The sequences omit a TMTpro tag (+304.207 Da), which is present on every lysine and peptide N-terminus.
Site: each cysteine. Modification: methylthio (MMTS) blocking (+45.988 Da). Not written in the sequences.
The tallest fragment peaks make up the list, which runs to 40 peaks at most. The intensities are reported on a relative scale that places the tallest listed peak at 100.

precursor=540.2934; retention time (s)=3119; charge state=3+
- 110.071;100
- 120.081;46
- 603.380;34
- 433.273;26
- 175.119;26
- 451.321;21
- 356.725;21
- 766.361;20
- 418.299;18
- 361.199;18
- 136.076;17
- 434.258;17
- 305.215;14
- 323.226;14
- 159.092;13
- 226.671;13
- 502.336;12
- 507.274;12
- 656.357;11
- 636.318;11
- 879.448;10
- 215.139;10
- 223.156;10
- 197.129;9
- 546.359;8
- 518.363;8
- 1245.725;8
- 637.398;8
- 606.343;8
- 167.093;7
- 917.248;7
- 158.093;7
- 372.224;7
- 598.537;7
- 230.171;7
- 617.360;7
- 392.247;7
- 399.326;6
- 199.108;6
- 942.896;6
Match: QLGHLCDLTIR
ID confidence: confident
Modifications: only the fixed ones; Chemical formula: C63[13C]7H120N18[15N]2O19S2; Error: -4.4 ppm; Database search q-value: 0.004; Source protein: Zinc finger and BTB domain-containing protein 7B (ZBTB7B, O15156); Taxon: Homo sapiens; Stretches of unproven order: L8-I10
Peak identities: 110.07: imm. H | 158.09: y1-17 | 175.12: y1 | 197.13: internal LT-18 | 215.14: internal LT | 305.22: cleaved tag | 372.22: y3-17 | 433.27: b1 | 502.34: y4 | 518.36: a2 | 546.36: b2 | 603.38: b3 | 617.36: y5 | 766.36: y6 | 879.45: y7

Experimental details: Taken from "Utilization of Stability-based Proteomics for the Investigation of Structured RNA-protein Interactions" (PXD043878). The origin of the sample is Homo sapiens. Sample details: strain: LNCaP; material: nuclear lysate. Proteolytic enzyme: trypsin. Mass spectrometer: Orbitrap Exploris 480. Fragmentation method: HCD.